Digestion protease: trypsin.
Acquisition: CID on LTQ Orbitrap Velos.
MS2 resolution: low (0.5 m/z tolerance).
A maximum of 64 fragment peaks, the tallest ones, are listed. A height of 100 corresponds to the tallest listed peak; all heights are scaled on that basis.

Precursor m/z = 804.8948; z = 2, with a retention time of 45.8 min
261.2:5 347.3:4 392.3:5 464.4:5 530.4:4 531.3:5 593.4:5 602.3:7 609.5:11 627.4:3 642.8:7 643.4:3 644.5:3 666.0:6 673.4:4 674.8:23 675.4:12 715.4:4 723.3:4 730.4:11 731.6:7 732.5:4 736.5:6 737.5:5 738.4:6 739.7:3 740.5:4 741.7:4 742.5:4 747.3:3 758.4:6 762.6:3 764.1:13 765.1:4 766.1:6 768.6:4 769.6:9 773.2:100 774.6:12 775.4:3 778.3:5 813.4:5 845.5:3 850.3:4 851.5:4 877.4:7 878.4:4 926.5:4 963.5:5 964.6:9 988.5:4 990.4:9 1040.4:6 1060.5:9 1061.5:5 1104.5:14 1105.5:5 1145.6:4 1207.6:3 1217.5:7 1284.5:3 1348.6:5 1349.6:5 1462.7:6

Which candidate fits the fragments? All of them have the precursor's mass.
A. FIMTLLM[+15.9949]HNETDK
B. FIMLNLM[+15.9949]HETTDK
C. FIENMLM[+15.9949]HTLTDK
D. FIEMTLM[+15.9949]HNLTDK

Option B.

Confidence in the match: 99%
Peaks accounted for: 261.2 b2 | 392.3 b3 | 464.4 y4 | 593.4 y5 | 602.3 b5-NH3 | 609.5 y10++ | 674.8 y11++ or b11++ | 715.4 b6-NH3 | 730.4 y6 | 877.4 y7 | 878.4 y7 M+1 | 988.5 a8 | 990.4 y8 | 1104.5 y9 | 1105.5 y9 M+1 | 1145.6 b9 | 1217.5 y10 | 1348.6 y11 | 1462.7 b12